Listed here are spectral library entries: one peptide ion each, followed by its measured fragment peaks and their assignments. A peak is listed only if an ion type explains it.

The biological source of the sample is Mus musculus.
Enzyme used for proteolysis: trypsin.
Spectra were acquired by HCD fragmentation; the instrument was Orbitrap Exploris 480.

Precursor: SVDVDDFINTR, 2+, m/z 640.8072
120.08	6	Imm-F
159.11	100	a2
169.10	3	b2-H2O
175.12	9	y1
187.11	56	b2
215.10	8	internal VD
228.13	2	internal IN
276.17	4	y2
302.14	42	b3
330.13	4	internal DVD
390.21	10	y3
503.30	9	y4
650.36	18	y5
765.39	23	y6
880.42	55	y7
979.49	18	y8
1076.50	3	y9-H2O
1077.50	4	y9-H2O iso1
1094.51	68	y9
Match probability: 0.90

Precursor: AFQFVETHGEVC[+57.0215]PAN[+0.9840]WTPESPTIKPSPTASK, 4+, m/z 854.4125
120.08	35	Imm-F
129.10	24	y1-H2O
133.04	35	Imm-C(cam)
159.09	13	Imm-W
169.10	12	internal PA
191.12	43	a2
219.11	27	b2
227.10	10	internal PE
276.13	11	internal FQ
284.12	13	internal PAN[+0.9840]
329.13	15	internal C[+57.0215]PA
347.17	30	b3
470.21	11	internal PAN[+0.9840]W
494.24	10	b4
503.28	12	y5
563.82	17	y11^2
571.25	10	internal PAN[+0.9840]WT
573.77	15	b10^2
607.34	20	y12^2
623.30	11	b11^2
670.68	70	y19^3
687.37	42	y7
703.31	12	b12^2
720.39	100	y14^2
724.02	25	y20^3
770.92	74	y15^2
815.46	20	y8
863.96	29	y16^2
921.47	70	y17^2
941.46	10	y26^3
956.99	26	y18^2
974.48	12	y27^3
996.50	14	y19-H2O^2
1005.52	90	y19^2
1023.50	13	y28^3
1023.83	34	y28^3 iso1
1085.52	14	y20^2
1126.65	41	y11
1146.52	36	b10
1213.69	12	y12
1228.57	16	b11-NH3
1245.59	53	b11
1405.62	50	b12
1439.78	49	y14
Match probability: 0.99

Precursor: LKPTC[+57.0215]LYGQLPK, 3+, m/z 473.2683
129.10	100	y1-H2O
130.09	10	y1-NH3
133.04	12	Imm-C(cam)
136.08	87	Imm-Y
147.11	19	y1
186.09	10	internal GQ
199.11	8	internal PT
226.16	13	y2-H2O
242.19	14	b2
244.17	74	y2
300.66	16	b5^2
341.13	9	internal PTC[+57.0215]-H2O
349.15	16	internal YGQ
357.25	13	y3
359.14	14	internal PTC[+57.0215]
462.24	15	internal LYGQ
542.33	88	y5
583.29	9	b5-NH3
588.80	12	y10^2
600.32	27	b5
705.40	73	y6
713.40	10	b6
818.48	14	y7
978.51	9	y8
Match probability: 0.99

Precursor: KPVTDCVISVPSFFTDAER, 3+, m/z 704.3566
120.08	36	Imm-F
157.10	7	internal PS-CO
175.12	14	y1
183.11	5	internal VT-H2O
185.09	9	internal PS
201.09	6	internal AE
201.12	8	internal VT
375.20	8	y3
463.25	7	b9-H2O^2
535.25	54	y9^2
591.28	13	y5
644.31	11	b6
725.36	5	b7-H2O
738.35	20	y6
743.38	35	b7
856.46	10	b8
885.41	22	y7
925.49	39	b9-H2O
943.48	19	b9
972.46	23	y8
1024.54	9	b10-H2O
1042.56	27	b10
1051.48	6	y9-H2O
1069.49	100	y9
Match probability: 0.99